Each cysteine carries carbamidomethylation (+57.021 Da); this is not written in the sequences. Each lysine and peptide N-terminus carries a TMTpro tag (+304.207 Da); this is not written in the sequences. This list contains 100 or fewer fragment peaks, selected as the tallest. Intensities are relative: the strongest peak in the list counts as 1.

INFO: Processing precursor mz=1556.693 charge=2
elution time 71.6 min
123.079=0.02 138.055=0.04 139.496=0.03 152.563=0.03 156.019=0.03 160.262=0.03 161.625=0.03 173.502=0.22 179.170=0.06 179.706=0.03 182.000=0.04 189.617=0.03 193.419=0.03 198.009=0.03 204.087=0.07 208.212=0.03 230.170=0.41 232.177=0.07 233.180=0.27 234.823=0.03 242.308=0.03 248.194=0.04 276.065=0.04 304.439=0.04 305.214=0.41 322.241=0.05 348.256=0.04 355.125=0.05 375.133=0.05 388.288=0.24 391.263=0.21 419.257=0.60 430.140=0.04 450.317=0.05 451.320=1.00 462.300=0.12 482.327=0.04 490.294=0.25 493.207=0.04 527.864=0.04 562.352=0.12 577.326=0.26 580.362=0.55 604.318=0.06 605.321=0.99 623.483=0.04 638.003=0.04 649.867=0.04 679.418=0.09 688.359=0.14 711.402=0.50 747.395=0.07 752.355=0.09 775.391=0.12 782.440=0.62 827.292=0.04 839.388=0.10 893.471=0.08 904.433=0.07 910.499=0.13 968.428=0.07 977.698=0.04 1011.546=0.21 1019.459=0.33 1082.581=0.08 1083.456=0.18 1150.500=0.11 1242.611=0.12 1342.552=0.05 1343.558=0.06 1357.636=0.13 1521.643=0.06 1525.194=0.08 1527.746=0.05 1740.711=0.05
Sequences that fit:
1. NADM[Oxidation]SEDMQQDAVDCATQAMEK 99%
Formula: C111[13C]14H204N30[15N]4O49S4
Calculated monoisotopic mass: 3111.3750 Da
Matched intensity: 74%
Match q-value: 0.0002
Protein match: Dynein light chain 2, cytoplasmic (Dynll2, Q78P75)
Residues: 10-31
Taxon: Rattus norvegicus
Order not fixed by the main ion series: M8-Q9, Q10-D11, A12-V13
Explained peaks:
451.32: y1
605.32: b3
782.44: y4
419.26: b1
580.36: y2
711.40: y3
305.21: intact tag
1019.46: b7-64
577.33: a3
490.29: b2
1011.55: y6
391.26: a1
1083.46: b7
688.36: b4-64
1357.64: y9
910.50: y5
1242.61: y8
562.35: y2-18
462.30: a2
775.39: b5-64
1150.50: b8-64
839.39: b5
752.36: b4
1082.58: y7
893.47: y5-17
904.43: b6-64
968.43: b6
1521.64: b11-64
1343.56: b9 isotope
375.13: DMQ internal
1342.55: b9
1527.75: y11
276.07: DC internal

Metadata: organism=Rattus norvegicus. The sample: material: whole brain. Digestion: trypsin. Precursors were fragmented using HCD; instrument: Orbitrap Fusion.